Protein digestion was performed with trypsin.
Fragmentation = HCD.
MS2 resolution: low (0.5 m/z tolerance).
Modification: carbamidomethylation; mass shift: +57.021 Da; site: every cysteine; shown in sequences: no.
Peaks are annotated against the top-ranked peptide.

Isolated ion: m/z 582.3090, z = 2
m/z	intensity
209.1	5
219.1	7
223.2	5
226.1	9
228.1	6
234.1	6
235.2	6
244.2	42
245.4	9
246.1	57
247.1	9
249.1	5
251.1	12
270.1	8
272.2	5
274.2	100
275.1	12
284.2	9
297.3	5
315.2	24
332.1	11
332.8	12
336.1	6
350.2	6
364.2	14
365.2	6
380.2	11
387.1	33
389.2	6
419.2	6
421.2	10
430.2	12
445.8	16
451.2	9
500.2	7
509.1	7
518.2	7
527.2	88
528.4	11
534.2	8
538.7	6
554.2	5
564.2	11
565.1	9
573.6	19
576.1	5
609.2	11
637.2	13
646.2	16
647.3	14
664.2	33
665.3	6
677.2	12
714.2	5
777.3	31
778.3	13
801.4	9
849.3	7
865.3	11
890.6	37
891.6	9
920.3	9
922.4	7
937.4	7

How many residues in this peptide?
A total of 10 residues.

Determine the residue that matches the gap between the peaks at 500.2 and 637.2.
The distance between the peaks is 137.0, which fits the residue mass of histidine (H), 137.1.

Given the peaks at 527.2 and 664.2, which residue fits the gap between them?
A residue mass of 137.1, that of histidine (H), matches the observed gap of 137.0.

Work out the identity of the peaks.
y2 at 244.2; y3 at 315.2; y4 at 430.2; y5 at 527.2; y6 at 664.2; y6++ at 332.8; y7 at 777.3; y7++ at 389.2; y8 at 890.6; y8++ at 445.8; b2 at 274.2; b3 at 387.1; b4 at 500.2; b5 at 637.2; b7 at 849.3; b8 at 920.3; y2-H2O at 226.1; y3-H2O at 297.3; y6-H2O at 646.2; a2 at 246.1; p-H2O++ at 573.6; y5 isotope at 528.4; y6 isotope at 665.3; y7 isotope at 778.3; y8 isotope at 891.6

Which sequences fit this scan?
SWLLHPDAPK - 0.90

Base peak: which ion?
m/z 274.2 = b2; the first 2 residues (SW), charge 1+.

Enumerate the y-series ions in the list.
y2, y3, y4, y5, y6, y7 and y8.

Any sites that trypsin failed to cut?
None were missed.